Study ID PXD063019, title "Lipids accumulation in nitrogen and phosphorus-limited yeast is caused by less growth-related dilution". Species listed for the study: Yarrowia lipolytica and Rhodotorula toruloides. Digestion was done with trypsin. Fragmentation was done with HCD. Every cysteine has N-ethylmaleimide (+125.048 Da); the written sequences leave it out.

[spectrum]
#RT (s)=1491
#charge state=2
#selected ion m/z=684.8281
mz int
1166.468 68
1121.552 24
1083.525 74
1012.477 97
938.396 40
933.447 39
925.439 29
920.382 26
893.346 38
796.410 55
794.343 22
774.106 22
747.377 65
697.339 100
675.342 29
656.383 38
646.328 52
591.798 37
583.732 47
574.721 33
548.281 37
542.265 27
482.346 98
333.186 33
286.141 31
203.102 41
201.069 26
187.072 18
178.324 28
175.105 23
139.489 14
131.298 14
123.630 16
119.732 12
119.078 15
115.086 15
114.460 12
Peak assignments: 697.339 [y6], 796.410 [y7 +V], 925.439 [y8 +E], 1012.477 [y9 +S], 1083.525 [y10 +A], 542.265 [y10^2+], 591.798 [y11^2+ +V], 187.072 [b2 +GE], 286.141 [b3 +V]
Sequences that fit:
1. GEVASEVGQAHER (99%)
PTMs: none
Formula: C55H89N19O22
Precursor error: -1.0 ppm
Intensity explained: 34%
Specificity: one end was not made by the enzyme
Stretches of unproven order: G1-E2, G8-R13